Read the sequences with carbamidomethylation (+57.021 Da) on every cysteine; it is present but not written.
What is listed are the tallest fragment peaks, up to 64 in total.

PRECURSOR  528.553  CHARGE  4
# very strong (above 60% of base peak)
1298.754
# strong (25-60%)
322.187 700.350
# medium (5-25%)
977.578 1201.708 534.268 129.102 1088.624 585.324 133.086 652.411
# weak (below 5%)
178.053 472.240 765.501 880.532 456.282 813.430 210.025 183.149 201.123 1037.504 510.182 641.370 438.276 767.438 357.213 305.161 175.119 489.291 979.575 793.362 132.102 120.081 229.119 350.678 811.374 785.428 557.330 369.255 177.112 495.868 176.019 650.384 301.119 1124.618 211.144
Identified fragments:
175.119,y1 +R
322.187,y2 +F
534.268,y4 +PD
1088.624,y9
1201.708,y10 +L
1298.754,y11 +P
229.119,b2 +DL
357.213,b3 +K
456.282,b4 +V
585.324,b5 +E
700.350,b6 +D
350.678,b6++
813.430,b7 +I
305.161,y2-NH3
641.370,y11-NH3++
438.276,b4-H2O
201.123,a2
557.330,a5
183.149,internal IP-CO
211.144,internal IP
472.240,internal KVED
652.411,internal PLARIT
120.081,immonium F
Top candidate: DLKVEDIPLARITLPDFR [high]
Elemental formula: C96H159N25O28 | Intensity explained: 76% | Bonds covered: 11 of 17 | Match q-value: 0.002 | Organism: Homo sapiens | Measured neutral mass: 2110.183 Da | Stretches of unproven order: D1-L2, A10-L14, P15-D16

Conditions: Organism: Homo sapiens. Conditions of this sample: material: serum. The analysis was done without digesting the sample with a protease. Measurements were performed with Q Exactive as the instrument.